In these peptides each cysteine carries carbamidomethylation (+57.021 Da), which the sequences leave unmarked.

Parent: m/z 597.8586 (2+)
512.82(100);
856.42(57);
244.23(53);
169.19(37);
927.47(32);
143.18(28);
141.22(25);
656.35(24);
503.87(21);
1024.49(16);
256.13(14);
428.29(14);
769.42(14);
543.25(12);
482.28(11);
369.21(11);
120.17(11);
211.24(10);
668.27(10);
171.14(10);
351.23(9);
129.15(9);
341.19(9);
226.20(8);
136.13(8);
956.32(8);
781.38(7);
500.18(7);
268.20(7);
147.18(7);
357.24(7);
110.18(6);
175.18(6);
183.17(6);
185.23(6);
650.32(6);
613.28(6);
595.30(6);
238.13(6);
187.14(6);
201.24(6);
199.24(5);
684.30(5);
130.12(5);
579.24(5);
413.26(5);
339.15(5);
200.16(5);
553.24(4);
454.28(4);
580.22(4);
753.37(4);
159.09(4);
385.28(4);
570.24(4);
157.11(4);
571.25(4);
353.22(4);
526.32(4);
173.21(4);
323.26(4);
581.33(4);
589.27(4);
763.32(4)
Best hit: GLPASILDALPK 0.99
Modified residues: none; Precursor error: +0.6 ppm; Bond coverage: 10 of 11; Order not fixed by the main ion series: G1-L2
Ions assigned: 147.18 -> y1 | 244.23 -> y2 | 357.24 -> y3 | 428.29 -> y4 | 543.25 -> y5 | 656.35 -> y6 | 769.42 -> y7 | 385.28 -> y7²⁺ | 856.42 -> y8 | 927.47 -> y9 | 1024.49 -> y10 | 512.82 -> y10²⁺ | 171.14 -> b2 | 268.20 -> b3 | 226.20 -> y2-H2O | 526.32 -> y5-NH3 | 503.87 -> y10-H2O²⁺ | 143.18 -> a2

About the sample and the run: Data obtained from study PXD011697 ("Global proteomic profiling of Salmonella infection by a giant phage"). In terms of species, the sample is from Salmonella phage SPN3US. The sample: material: cells; medium: M9CA medium with glucose. Cleaved with trypsin. Instrument of acquisition: Orbitrap Fusion Lumos. Expect fragment mass errors of up to 0.5 m/z.